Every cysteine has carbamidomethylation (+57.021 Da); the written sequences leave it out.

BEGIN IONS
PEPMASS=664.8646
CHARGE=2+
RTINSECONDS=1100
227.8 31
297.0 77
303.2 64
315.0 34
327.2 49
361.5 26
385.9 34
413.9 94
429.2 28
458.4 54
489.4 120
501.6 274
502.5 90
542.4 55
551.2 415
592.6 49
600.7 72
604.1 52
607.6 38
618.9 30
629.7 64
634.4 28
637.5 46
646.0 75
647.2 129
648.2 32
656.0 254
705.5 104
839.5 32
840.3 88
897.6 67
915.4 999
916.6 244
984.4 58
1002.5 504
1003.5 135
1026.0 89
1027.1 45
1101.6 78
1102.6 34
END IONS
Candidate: AGVVSPITDADRK [very high]
Modified residues: none | Molecular formula: C56H97N17O20 | Theoretical neutral mass: 1327.7096 Da | Error: +3.8 ppm | Backbone bonds with an ion: 8 of 12 | Protein match: P-type Ca(2+) transporter (C8U37_10563, A0A2T5IMW7) | Species: Trichococcus patagoniensis | Precursor neutral mass: 1327.715 Da
Fragment ions:
* 303.2 = y2+
* 327.2 = b4+
* 413.9 = b5+
* 458.4 = y8++
* 489.4 = y4+
* 501.6 = y9++
* 551.2 = y10++
* 600.7 = y11++
* 604.1 = y5+
* 656.0 = p-H2O++
* 705.5 = y6+
* 840.3 = b9+
* 915.4 = y8+
* 916.6 = y8+ isotope
* 984.4 = y9-H2O+
* 1002.5 = y9+
* 1003.5 = y9+ isotope
* 1101.6 = y10+
* 1102.6 = y10+ isotope

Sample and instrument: Species of origin: Trichococcus patagoniensis. Sample details: strain: DSM 18806T; material: cells; treatment: growth at 30 °C; extract: French press lysate, in-gel tryptic digest; fraction: gel slice d. Proteolysis: trypsin. Fragmentation by CID; spectra measured on LTQ Orbitrap. The fragment scans are low resolution (about ±0.5 m/z).